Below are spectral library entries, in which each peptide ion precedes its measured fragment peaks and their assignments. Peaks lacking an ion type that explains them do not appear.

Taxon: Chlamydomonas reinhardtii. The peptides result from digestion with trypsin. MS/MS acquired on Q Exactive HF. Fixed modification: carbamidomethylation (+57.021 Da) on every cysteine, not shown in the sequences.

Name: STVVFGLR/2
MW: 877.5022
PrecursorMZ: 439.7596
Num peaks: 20
120.081 7 imm. F
158.092 2 y(1)-NH3+
161.092 3 a(2)+
171.149 1 int(VV-CO)
173.128 4 int(TV-CO)
175.119 8 y(1)+
183.113 2 int(TV-H2O)
189.087 5 b(2)+
199.144 2 int(VV)
201.123 2 int(TV)
270.144 14 b(3)-H2O+
271.178 2 y(2)-NH3+
288.154 3 b(3)+
288.203 2 y(2)+
328.197 5 y(3)-NH3+
345.223 12 y(3)+
475.266 12 y(4)-NH3+
492.293 69 y(4)+
591.361 100 y(5)+
690.431 82 y(6)+
Certainty: confident

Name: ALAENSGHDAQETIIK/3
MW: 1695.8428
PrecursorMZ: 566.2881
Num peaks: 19
129.102 9 y(1)-H2O+
130.086 5 y(1)-NH3+
147.113 10 y(1)+
157.133 37 a(2)+
185.128 17 b(2)+
260.197 18 y(2)+
373.279 4 y(3)+
474.328 6 y(4)+
556.288 5 y(10)++
590.794 4 y(11)-H2O++
599.803 8 y(11)++
603.368 7 y(5)+
712.844 10 y(13)-NH3++
721.347 18 y(13)++
802.467 14 y(7)+
917.491 56 y(8)+
1054.553 15 y(9)+
1312.649 36 y(12)+
1512.722 100 y(14)+
Certainty: confident

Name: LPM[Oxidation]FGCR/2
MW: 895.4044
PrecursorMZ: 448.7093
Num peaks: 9
120.081 8 imm. F
158.092 3 y(1)-NH3+
175.119 11 y(1)+
522.214 5 y(4)-NH3+
539.237 96 y(4)+
622.276 100 y(5)-CH4SO+
686.267 61 y(5)+
719.329 96 y(6)-CH4SO+
783.328 90 y(6)+
Certainty: probable